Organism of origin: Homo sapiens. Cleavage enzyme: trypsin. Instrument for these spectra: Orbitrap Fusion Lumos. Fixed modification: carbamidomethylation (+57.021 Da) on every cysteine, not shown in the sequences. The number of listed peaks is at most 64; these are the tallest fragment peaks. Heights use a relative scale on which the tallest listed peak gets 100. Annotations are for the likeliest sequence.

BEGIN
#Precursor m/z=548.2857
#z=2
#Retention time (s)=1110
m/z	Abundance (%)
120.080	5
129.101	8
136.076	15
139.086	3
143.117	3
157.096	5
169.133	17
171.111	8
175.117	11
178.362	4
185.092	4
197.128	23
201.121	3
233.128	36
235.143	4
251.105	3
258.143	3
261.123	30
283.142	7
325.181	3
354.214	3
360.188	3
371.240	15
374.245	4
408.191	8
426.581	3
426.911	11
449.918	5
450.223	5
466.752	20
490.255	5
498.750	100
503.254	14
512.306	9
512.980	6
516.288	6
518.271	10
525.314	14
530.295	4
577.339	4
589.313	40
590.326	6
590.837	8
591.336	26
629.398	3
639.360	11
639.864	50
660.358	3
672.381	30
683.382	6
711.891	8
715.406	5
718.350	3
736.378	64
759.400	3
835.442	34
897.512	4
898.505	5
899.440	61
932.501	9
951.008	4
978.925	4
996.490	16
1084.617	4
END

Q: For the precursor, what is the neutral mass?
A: The m/z less the proton mass (1.00728), all multiplied by 2, is 1094.557 Da.

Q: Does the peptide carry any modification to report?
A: Yes, it has oxidation on M6.

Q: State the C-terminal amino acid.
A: Arginine (R).

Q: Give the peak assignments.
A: immonium F (120.08), immonium Y (136.08), a2 (169.13), y1 (175.12), b2 (197.13), int PY-CO (233.13), int PY (261.12), y3-NH3 (354.21), b3 (360.19), y3 (371.24), int PYF (408.19), y7^2 (450.22), y8-CH4SO^2 (466.75), y8^2 (498.75), p-CH4SO^2 (516.29), y4 (518.27), y5-CH4SO (525.31), y5 (589.31), y6-CH4SO (672.38), y6 (736.38), y7-CH4SO (835.44), y7 (899.44), y8-CH4SO (932.50), y8 (996.49)

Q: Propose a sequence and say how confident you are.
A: {"VPYFAM(ox)PVR": "near certain, 99%"}

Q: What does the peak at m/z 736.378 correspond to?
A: Ion: y6. m/z: 736.378. Corresponds to the last 6 residues (FAMPVR), charge 1+.

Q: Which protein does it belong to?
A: Ciliary microtubule inner protein 2C (CIMIP2C, A6NJV1), residues 135 to 143.